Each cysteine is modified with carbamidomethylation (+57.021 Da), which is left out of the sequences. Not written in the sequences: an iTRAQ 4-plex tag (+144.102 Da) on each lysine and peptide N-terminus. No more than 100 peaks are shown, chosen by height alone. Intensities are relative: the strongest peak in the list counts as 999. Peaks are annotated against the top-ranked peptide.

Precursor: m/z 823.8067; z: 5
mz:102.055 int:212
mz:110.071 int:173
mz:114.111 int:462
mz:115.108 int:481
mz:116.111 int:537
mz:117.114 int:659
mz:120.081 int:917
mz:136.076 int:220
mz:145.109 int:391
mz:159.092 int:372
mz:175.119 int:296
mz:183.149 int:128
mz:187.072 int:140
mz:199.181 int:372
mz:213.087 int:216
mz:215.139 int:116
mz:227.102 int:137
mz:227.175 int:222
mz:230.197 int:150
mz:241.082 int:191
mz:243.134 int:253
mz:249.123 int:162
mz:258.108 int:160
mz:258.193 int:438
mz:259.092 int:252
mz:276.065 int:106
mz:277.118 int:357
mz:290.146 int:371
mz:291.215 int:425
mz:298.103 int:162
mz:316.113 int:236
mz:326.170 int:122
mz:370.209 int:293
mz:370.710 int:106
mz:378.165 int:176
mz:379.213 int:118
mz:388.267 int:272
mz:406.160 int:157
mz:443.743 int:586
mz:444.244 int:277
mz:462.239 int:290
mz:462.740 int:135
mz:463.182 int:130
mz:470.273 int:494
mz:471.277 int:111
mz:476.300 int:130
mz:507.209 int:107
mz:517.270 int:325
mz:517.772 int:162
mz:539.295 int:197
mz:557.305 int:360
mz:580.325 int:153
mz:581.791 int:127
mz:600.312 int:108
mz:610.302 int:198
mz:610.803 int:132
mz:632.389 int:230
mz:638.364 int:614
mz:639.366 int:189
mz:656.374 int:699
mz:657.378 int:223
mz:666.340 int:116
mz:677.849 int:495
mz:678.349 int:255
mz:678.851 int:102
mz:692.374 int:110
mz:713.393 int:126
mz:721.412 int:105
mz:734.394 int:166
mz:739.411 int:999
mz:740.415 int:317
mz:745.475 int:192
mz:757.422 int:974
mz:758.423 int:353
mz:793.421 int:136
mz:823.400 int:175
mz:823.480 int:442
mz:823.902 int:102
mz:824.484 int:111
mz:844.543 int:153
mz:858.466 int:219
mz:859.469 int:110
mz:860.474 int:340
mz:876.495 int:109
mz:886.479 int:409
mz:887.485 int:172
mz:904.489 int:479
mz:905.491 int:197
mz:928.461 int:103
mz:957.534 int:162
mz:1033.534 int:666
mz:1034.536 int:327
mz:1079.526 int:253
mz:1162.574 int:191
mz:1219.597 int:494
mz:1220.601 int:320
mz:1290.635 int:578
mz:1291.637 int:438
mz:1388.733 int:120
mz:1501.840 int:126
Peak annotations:
- immonium E, 102.055
- reporter ion, 114.111
- reporter ion, 115.108
- reporter ion, 116.111
- reporter ion, 117.114
- cleaved tag, 145.109
- immonium W, 159.092
- y1, 175.119
- a1, 230.197
- b1, 258.193
- y2, 290.146
- b11++, 677.849
- b11++ isotope, 678.349
- b11++ 2nd isotope, 678.851
- b12++, 734.394
- b6, 858.466
- b6 isotope, 859.469
- b15++, 928.461
- b7, 957.534
Candidates, best first:
* IMRPTDVPDQGLLCDLLWSDPDKDVLGWGEN[+0.9840]DR, 90%
Modified residues: deamidation on N31 | Molecular formula: C174[13C]6H280N46[15N]2O58S2 | Theoretical neutral mass: 4114.0020 Da | Explained intensity: 22% | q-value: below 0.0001 | Source protein: Serine/threonine-protein phosphatase PP1-gamma catalytic subunit (Ppp1cc, P63087) | Position in protein: 189-221

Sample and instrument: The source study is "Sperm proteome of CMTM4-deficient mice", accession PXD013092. The sample was taken from Mus musculus. The sample: material: sperm; itraq mix: Cmtm4 knockout and wild type. The digest was prepared with trypsin. Source instrument: Q Exactive.